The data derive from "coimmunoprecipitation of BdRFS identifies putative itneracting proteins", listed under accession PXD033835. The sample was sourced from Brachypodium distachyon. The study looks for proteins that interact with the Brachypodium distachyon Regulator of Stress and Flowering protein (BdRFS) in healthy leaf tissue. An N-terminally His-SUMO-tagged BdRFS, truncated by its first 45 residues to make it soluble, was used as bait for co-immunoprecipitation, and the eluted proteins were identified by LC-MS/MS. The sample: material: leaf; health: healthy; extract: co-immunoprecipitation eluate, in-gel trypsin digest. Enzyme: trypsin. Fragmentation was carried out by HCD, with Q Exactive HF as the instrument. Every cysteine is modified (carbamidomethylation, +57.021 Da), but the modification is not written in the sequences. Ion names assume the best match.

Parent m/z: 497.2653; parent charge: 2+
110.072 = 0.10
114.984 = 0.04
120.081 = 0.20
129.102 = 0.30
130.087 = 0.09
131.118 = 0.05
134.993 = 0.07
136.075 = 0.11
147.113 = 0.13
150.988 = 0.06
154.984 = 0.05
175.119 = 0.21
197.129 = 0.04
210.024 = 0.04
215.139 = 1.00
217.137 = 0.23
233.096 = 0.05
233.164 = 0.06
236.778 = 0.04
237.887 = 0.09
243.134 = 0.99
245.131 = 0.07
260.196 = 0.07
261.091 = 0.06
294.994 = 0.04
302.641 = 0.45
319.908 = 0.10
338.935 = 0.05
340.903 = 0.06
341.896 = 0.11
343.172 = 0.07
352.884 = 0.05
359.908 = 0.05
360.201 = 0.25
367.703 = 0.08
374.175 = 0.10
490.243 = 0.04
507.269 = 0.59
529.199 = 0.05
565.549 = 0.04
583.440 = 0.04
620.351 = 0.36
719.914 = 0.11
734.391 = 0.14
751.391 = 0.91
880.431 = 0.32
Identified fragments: y1 +R 175.119, y3 +AN 360.201, y4 +F 507.269, y5 +L 620.351, y6 +M 751.391, y7 +E 880.431, b2 +IE 243.134, b3 +M 374.175, y3-NH3 343.172, y4-NH3 490.243, a2 215.139, internal-ML-CO 217.137, internal-EM-CO 233.096, internal-ML 245.131, internal-EM 261.091, Imm-F 120.081
First choice: IEMLFANR (99%)
Modified residues: none
Elemental formula: C44H72N12O12S
Error: +4.7 ppm
Matched intensity: 67%
Cleavages seen: 6 of 7
Protein: HTH La-type RNA-binding domain-containing protein (LOC100831659, I1I957)
Position in protein: 238-245
Order not shown by the fragments: A6-N7